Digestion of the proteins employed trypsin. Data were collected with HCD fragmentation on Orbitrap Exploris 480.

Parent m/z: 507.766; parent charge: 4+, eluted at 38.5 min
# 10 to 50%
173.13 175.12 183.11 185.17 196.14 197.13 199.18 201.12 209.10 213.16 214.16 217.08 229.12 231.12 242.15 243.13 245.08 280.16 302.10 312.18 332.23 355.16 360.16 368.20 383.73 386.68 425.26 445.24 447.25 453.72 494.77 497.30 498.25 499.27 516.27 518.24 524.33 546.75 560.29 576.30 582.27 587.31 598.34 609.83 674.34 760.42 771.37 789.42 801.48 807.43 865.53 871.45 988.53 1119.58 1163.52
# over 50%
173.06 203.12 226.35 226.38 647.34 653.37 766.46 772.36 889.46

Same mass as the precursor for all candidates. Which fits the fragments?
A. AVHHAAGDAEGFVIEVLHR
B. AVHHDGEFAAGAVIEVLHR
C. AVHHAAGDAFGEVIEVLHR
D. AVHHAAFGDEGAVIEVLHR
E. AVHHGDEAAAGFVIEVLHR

Final answer: D, AVHHAAFGDEGAVIEVLHR.

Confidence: near certain
Ion assignments: 175.12 [y1], 302.10 [internal-GDE], 312.18 [y2], 383.73 [y6^2], 425.26 [y3], 445.24 [b4], 453.72 [b9^2], 497.30 [y9^2], 498.25 [b5-18], 516.27 [b5], 518.24 [b10^2], 524.33 [y4], 546.75 [b11^2], 582.27 [b12^2], 587.31 [b6], 653.37 [y5], 766.46 [y6], 865.53 [y7], 1163.52 [b12]